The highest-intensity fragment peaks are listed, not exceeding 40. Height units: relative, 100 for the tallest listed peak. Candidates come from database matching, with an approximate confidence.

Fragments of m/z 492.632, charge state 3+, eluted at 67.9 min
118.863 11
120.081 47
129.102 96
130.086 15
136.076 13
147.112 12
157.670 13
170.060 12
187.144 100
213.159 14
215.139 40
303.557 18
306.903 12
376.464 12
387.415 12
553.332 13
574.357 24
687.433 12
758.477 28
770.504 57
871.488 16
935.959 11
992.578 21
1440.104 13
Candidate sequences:
* GVLTLSFALADKIK 90%
PTMs: none
Elemental formula: C69H118N16O19
Explained intensity: 68%
Bond coverage: 6 of 13
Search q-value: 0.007
From protein: PGM2 protein (PGM2, A6QQ11)
Protein positions: 316-329
Protein's organism: Bos taurus
Residues whose order the peaks leave open: G1-T4, S6-F7, A10-I13
Peak identities: 120.081 -> imm. F, 129.102 -> a(2), 130.086 -> y(1)-NH3, 147.112 -> y(1), 187.144 -> int. LT-CO, 213.159 -> int. VL, 215.139 -> int. LT, 553.332 -> y(10) 2+, 574.357 -> y(5), 687.433 -> y(6), 758.477 -> y(7), 992.578 -> y(9)

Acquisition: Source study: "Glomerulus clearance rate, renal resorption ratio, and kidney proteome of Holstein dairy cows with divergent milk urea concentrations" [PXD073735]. Derived from Bos taurus. enzyme=trypsin. What were the spectra measured on? Q Exactive HF.